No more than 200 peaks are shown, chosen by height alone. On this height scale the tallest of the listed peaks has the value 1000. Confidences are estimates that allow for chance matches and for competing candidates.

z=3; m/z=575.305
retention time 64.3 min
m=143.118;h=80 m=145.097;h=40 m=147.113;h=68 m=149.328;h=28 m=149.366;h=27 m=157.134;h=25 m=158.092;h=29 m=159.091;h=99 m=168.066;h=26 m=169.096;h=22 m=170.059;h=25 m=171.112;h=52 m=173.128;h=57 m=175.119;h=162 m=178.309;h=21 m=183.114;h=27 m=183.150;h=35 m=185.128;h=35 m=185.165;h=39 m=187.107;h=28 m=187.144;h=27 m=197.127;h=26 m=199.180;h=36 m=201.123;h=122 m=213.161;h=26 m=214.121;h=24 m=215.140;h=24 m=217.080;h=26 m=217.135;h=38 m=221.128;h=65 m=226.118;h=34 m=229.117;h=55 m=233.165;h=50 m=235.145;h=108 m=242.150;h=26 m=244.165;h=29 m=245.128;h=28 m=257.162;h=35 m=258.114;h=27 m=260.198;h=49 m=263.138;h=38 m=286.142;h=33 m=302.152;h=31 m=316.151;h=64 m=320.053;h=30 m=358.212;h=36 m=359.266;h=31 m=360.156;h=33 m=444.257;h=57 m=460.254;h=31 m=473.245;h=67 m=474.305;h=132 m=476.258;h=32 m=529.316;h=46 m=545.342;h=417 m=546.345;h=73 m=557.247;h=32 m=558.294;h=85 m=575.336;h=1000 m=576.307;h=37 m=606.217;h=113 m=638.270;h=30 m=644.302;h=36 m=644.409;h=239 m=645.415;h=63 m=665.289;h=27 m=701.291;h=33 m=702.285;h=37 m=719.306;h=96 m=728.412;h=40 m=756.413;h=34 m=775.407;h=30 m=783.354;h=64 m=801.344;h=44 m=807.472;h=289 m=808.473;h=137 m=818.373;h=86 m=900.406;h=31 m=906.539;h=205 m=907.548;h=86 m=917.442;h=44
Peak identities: 545.342 y5, 807.472 y7, 644.409 y6, 906.539 y8, 175.119 y1, 808.473 y7 M+1, 474.305 y4, 201.123 int. SL, 606.217 b5, 235.145 int. VY-28, 719.306 b6, 818.373 b7, 907.548 y8 M+1, 143.118 int. VA-28, 546.345 y5 M+1, 645.415 y6 M+1, 173.128 int. SL-28, 171.112 int. VA, 801.344 b7-17, 917.442 b8, 185.165 int. LV-28, 263.138 int. VY, 257.162 y2-17, 701.291 b6-18, 900.406 b8-17, 158.092 y1-17, 183.114 int. SL-18, 213.161 int. LV
Ranking:
  TNDQM[+15.9949]LVVYVASLVR	99%
Formula: C75H126N20O24S; Theoretical neutral mass: 1722.8975 Da; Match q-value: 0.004; Residues whose order the peaks leave open: T1-M5, S12-V14

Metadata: The protease used was trypsin. Which instrument? Orbitrap Fusion Lumos.